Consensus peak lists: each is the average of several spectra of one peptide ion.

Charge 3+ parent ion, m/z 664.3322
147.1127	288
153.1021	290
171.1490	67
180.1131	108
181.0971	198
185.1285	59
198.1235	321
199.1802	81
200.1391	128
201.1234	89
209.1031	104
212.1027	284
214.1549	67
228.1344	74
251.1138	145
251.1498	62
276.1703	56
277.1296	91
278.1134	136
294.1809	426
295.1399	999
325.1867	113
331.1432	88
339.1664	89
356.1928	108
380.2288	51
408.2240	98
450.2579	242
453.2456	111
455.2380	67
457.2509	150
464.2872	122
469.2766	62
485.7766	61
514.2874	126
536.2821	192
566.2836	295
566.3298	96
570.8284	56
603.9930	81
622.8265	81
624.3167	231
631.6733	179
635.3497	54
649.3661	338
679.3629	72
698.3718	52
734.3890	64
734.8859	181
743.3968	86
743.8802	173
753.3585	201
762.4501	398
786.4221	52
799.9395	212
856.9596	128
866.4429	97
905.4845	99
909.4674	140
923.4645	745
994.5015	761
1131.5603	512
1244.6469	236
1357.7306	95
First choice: T[+79.9663]PNIQIIHAGLEC[+57.0215]GLFK - high
Modifications: phosphorylation on T1 and carbamidomethylation on C13; Elemental formula: C86H140N23O27PS; Theoretical neutral mass: 1989.9747 Da; Bond coverage: 15 of 16; Source protein: Cytosol non-specific dipeptidase (pepD, P15288)
What each peak is: 147.1127 (y1); 181.0971 (b2-98); 200.1391 (internal NI-28); 209.1031 (internal HA); 212.1027 (internal PN); 228.1344 (internal NI); 251.1498 (internal IH); 276.1703 (y2-18); 294.1809 (y2); 295.1399 (b3-98); 325.1867 (internal PNI); 331.1432 (internal C[+57.0215]GL); 356.1928 (internal NIQ); 408.2240 (b4-98); 450.2579 (b8-98^2); 453.2456 (internal PNIQ); 464.2872 (y4); 469.2766 (internal NIQI); 485.7766 (b9-98^2); 514.2874 (b10-98^2); 536.2821 (b5-98); 566.2836 (y10^2); 566.3298 (internal PNIQI); 570.8284 (b11-98^2); 603.9930 (y16^3); 622.8265 (y11^2); 624.3167 (y5); 631.6733 (prec-98^3); 635.3497 (b12-98^2); 649.3661 (b6-98); 679.3629 (y12^2); 734.3890 (y13-18^2); 734.8859 (y13-17^2); 743.3968 (y13^2); 743.8802 (b14-98^2); 753.3585 (y6); 762.4501 (b7-98); 799.9395 (y14^2); 856.9596 (y15^2); 866.4429 (y7); 905.4845 (y16^2); 923.4645 (y8); 994.5015 (y9); 1131.5603 (y10); 1244.6469 (y11); 1357.7306 (y12)

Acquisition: The sample originates from Escherichia coli. The fragments were produced by HCD.